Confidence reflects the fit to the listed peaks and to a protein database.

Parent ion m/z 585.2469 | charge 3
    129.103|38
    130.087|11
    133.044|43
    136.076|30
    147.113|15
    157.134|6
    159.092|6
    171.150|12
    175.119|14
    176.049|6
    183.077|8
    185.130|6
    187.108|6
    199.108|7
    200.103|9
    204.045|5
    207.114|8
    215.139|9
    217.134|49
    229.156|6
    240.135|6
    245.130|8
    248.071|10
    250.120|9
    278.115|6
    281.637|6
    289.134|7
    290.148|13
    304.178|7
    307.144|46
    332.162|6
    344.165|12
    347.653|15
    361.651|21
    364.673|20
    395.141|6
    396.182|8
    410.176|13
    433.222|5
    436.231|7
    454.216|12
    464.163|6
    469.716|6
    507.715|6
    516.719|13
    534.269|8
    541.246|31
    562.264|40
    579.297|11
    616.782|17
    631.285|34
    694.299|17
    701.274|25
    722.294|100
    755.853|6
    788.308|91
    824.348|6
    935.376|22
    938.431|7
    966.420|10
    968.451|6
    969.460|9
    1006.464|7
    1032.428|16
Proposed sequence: FREEC[+57.0215]PFSC[+57.0215]SFC[+57.0215]K
P(correct): 0.99
Elemental formula: C75H108N20O23S3; Calculated mass: 1752.7058 Da; Matched intensity: 66%; Backbone bonds with an ion: 11 of 12; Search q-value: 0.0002; From protein: ShKT domain-containing protein (NEMVEDRAFT_v1g240969, A7RVH8); Position in protein: 122-134; Taxon: Nematostella vectensis; Order taken from the database: F1-R2
Interpreted peaks:
    129.103|38 (y1-H2O)
    130.087|11 (y1-NH3)
    133.044|43 (Imm-C(cam))
    136.076|30 (unassigned)
    147.113|15 (y1)
    157.134|6 (unassigned)
    159.092|6 (unassigned)
    171.150|12 (unassigned)
    175.119|14 (unassigned)
    176.049|6 (unassigned)
    183.077|8 (unassigned)
    185.130|6 (unassigned)
    187.108|6 (unassigned)
    199.108|7 (unassigned)
    200.103|9 (unassigned)
    204.045|5 (unassigned)
    207.114|8 (unassigned)
    215.139|9 (unassigned)
    217.134|49 (PF-CO internal)
    229.156|6 (unassigned)
    240.135|6 (unassigned)
    245.130|8 (PF internal)
    248.071|10 (SC[+57.0215] internal)
    250.120|9 (unassigned)
    278.115|6 (unassigned)
    281.637|6 (b4++)
    289.134|7 (y2-H2O)
    290.148|13 (unassigned)
    304.178|7 (b2)
    307.144|46 (y2)
    332.162|6 (PFS internal)
    344.165|12 (unassigned)
    347.653|15 (unassigned)
    361.651|21 (b5++)
    364.673|20 (unassigned)
    395.141|6 (FSC[+57.0215] internal)
    396.182|8 (unassigned)
    410.176|13 (b6++)
    433.222|5 (b3)
    436.231|7 (unassigned)
    454.216|12 (y3)
    464.163|6 (unassigned)
    469.716|6 (unassigned)
    507.715|6 (y8-H2O++)
    516.719|13 (y8++)
    534.269|8 (a4)
    541.246|31 (y4)
    562.264|40 (b4)
    579.297|11 (unassigned)
    616.782|17 (unassigned)
    631.285|34 (unassigned)
    694.299|17 (a5)
    701.274|25 (y5)
    722.294|100 (b5)
    755.853|6 (unassigned)
    788.308|91 (y6)
    824.348|6 (unassigned)
    935.376|22 (y7)
    938.431|7 (unassigned)
    966.420|10 (b7)
    968.451|6 (unassigned)
    969.460|9 (unassigned)
    1006.464|7 (unassigned)
    1032.428|16 (y8)

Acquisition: In terms of species, the sample is from Nematostella vectensis. Recorded for this sample: material: whole polyps (3 females pooled); strain: North Carolina population; treatment: control (20 °C, normal conditions). Proteolysis: trypsin. For these measurements the instrument was Q Exactive and fragmentation was done by HCD.